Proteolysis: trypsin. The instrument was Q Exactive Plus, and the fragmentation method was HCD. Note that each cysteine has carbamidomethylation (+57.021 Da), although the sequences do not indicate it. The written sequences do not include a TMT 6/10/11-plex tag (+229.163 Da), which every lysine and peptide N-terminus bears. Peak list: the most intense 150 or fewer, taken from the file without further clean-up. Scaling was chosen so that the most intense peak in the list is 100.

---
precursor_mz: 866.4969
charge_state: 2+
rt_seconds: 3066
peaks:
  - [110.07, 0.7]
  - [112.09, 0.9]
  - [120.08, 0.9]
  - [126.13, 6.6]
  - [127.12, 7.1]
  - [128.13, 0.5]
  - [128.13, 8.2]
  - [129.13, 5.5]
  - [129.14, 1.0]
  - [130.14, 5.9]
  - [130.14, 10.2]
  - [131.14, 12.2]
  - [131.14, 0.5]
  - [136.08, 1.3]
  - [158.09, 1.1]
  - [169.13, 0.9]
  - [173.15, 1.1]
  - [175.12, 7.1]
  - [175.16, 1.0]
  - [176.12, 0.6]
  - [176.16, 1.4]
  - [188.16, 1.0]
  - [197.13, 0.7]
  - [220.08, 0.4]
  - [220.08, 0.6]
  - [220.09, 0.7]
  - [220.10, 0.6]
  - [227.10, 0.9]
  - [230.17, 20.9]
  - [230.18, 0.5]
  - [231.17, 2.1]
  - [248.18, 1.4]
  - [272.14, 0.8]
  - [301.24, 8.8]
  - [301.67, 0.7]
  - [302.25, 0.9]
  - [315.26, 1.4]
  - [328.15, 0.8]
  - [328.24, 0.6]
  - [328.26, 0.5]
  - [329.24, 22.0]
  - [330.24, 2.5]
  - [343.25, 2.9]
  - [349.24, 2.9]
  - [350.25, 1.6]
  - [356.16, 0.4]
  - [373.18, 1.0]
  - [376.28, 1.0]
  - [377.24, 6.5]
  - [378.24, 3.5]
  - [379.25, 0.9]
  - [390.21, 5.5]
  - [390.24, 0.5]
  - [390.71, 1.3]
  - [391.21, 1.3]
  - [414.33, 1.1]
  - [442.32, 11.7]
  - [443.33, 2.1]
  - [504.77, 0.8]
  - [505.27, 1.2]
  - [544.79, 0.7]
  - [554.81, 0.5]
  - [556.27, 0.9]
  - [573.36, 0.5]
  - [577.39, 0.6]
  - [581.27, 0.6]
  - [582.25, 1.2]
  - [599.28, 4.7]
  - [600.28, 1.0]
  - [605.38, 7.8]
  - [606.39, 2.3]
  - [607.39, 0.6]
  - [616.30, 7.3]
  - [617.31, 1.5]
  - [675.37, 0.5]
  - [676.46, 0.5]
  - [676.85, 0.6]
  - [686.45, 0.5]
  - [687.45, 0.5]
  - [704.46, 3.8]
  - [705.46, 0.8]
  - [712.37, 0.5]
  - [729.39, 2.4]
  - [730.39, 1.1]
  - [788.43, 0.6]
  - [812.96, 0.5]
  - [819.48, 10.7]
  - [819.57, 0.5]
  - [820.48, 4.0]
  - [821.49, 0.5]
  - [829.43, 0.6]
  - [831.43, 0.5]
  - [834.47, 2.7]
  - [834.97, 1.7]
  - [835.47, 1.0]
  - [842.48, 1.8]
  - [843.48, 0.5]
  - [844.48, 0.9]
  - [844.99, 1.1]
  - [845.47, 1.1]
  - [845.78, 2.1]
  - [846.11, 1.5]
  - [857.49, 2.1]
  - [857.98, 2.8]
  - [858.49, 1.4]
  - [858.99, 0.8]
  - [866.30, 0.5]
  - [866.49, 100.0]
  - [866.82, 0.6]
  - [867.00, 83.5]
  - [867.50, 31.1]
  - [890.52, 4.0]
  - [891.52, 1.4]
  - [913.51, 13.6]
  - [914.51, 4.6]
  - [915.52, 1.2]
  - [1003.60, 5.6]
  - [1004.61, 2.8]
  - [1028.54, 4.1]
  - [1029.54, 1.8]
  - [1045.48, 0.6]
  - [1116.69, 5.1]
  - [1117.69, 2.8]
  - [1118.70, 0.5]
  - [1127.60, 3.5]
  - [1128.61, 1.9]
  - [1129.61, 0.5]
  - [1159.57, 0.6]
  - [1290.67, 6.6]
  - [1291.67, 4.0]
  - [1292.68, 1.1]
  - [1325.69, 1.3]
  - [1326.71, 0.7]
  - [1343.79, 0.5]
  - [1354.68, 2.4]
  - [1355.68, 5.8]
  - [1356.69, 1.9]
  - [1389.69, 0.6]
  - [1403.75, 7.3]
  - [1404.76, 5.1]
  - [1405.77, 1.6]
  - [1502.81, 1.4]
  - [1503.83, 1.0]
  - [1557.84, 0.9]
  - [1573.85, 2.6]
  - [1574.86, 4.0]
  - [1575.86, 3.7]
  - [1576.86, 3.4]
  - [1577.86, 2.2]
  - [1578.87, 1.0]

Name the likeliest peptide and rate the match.
#1 VIYVDALLPETNR | 99%

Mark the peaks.
ion	m/z
y1+	175.12
y3+	390.21
y5+	616.30
y6+	729.39
y7+	842.48
y8+	913.51
y9+	1028.54
y10+	1127.60
y11+	1290.67
y12+	1403.75
b1+	329.24
b2+	442.32
b3+	605.38
b4+	704.46
b5+	819.48
b6+	890.52
b7+	1003.60
b8+	1116.69
y1-NH3+	158.09
y2-NH3+	272.14
y3-NH3+	373.18
y5-NH3+	599.28
y6-NH3+	712.37
b4-H2O+	686.45
a1+	301.24
a2+	414.33
a3+	577.39
a4+	676.46
precursor-H2O++	857.49
precursor-NH3++	857.98
precursor++	866.49
internal PE	227.10
internal PET	328.15
immonium R-NH3	112.09
immonium Y	136.08
cleaved tag	230.17
tag reporter	126.13
tag reporter	127.12
tag reporter	128.13
tag reporter	128.13
tag reporter	129.13
tag reporter	129.14
tag reporter	130.14
tag reporter	130.14
tag reporter	131.14
tag reporter	131.14
y1+ isotope	176.12
cleaved tag isotope	231.17
a1+ isotope	302.25
b1+ isotope	330.24
y3+ isotope	391.21
b2+ isotope	443.33
y5-NH3+ isotope	600.28
b3+ isotope	606.39
b3+ 2nd isotope	607.39
y5+ isotope	617.31
b4+ isotope	705.46
y6+ isotope	730.39
b5+ isotope	820.48
b5+ 2nd isotope	821.49
y7+ isotope	843.48
precursor-NH3++ isotope	858.49
precursor-NH3++ 2nd isotope	858.99
precursor++ isotope	867.00
precursor++ 2nd isotope	867.50
b6+ isotope	891.52
y8+ isotope	914.51
y8+ 2nd isotope	915.52
b7+ isotope	1004.61
y9+ isotope	1029.54
b8+ isotope	1117.69
b8+ 2nd isotope	1118.70
y10+ isotope	1128.61
y10+ 2nd isotope	1129.61
y11+ isotope	1291.67
y11+ 2nd isotope	1292.68
y12+ isotope	1404.76
y12+ 2nd isotope	1405.77

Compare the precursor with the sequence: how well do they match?
Expected m/z 866.4958; deviation +1.3 ppm.

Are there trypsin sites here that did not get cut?
Zero missed sites.

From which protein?
Alpha/beta hydrolase (E8L03_12755, A0ABX6NGL7), residues 97 to 109 (other genes whose proteins hold it: 1).

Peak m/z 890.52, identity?
m/z 890.52 is identified as b6+, representing the first 6 residues (VIYVDA), charge 1+.